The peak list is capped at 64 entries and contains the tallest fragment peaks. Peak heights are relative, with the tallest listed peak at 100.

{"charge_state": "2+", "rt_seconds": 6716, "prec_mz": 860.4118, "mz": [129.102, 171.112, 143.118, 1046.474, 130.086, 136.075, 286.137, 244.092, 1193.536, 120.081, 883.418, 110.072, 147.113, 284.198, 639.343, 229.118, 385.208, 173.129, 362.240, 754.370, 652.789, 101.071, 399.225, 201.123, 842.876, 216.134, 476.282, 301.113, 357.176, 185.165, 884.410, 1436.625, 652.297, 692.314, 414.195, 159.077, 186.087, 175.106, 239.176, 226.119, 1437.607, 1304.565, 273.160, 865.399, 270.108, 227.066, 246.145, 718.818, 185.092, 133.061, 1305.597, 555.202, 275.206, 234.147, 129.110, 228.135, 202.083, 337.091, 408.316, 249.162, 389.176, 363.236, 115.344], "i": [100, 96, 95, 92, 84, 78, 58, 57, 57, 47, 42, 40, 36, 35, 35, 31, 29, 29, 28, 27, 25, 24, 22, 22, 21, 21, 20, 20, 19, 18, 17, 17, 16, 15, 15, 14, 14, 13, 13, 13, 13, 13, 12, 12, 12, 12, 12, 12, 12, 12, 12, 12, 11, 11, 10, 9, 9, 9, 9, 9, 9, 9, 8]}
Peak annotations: 147.113 = y1, 275.206 = y2, 362.240 = y3, 476.282 = y4, 639.343 = y5, 754.370 = y6, 883.418 = y7, 1046.474 = y8, 1193.536 = y9, 1436.625 = y11, 718.818 = y11^2, 171.112 = b2, 284.198 = b3, 399.225 = b4, 129.102 = y1-H2O, 130.086 = y1-NH3, 865.399 = y7-H2O, 1304.565 = y10-NH3, 652.297 = y10-H2O^2, 652.789 = y10-NH3^2, 143.118 = a2, 201.123 = internal-ID-CO, 202.083 = internal-NS, 216.134 = internal-SK, 229.118 = internal-ID, 244.092 = internal-DQ, 357.176 = internal-IDQ, 101.071 = imm(Q), 120.081 = imm(F), 136.075 = imm(Y)
Possible peptides:
- GLIDQFYEDYNSKK (confidence 99%)
Modifications: none; Elemental formula: C78H114N18O26; Calculated monoisotopic mass: 1718.8152 Da; Intensity explained: 69%; Order not shown by the fragments: G1-L2

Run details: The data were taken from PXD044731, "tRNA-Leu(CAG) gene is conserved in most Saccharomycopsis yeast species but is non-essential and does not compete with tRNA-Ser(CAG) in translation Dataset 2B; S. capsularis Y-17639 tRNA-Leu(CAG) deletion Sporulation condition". The biological source of the sample is Saccharomycopsis capsularis. The sample: strain: NRRL Y-17639; genotype: tRNA-Leu(CAG) deletion; material: cells; treatment: sporulation condition; medium: YM agar; time: 24 days at 25 °C. The peptides result from digestion with trypsin. Setup: Q Exactive, HCD.